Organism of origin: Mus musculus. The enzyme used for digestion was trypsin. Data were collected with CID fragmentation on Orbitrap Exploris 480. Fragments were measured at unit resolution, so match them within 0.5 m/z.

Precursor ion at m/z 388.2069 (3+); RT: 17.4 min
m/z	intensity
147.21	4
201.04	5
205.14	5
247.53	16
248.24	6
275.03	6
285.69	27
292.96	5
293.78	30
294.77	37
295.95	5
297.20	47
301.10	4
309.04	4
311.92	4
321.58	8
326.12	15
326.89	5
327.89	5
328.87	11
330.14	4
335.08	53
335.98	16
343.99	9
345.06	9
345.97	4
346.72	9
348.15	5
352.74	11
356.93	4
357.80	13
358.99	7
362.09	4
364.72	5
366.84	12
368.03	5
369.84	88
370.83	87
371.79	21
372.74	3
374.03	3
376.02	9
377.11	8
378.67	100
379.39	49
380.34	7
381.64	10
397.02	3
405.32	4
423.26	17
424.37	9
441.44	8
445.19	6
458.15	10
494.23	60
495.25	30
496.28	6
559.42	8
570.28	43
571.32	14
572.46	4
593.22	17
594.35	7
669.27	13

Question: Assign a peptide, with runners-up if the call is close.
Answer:
  KLQAEVAEM(ox)K - 0.99

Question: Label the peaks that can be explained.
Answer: {"293.78": "y2", "494.23": "y4", "593.22": "y5", "297.20": "y5^2+", "570.28": "b5", "285.69": "b5^2+", "669.27": "b6", "335.08": "b6^2+", "326.12": "b6-H2O^2+", "423.26": "y3 or b4-H2O", "571.32": "b5 13C", "594.35": "y5 13C"}

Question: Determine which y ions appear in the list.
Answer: y2, y4 and y5.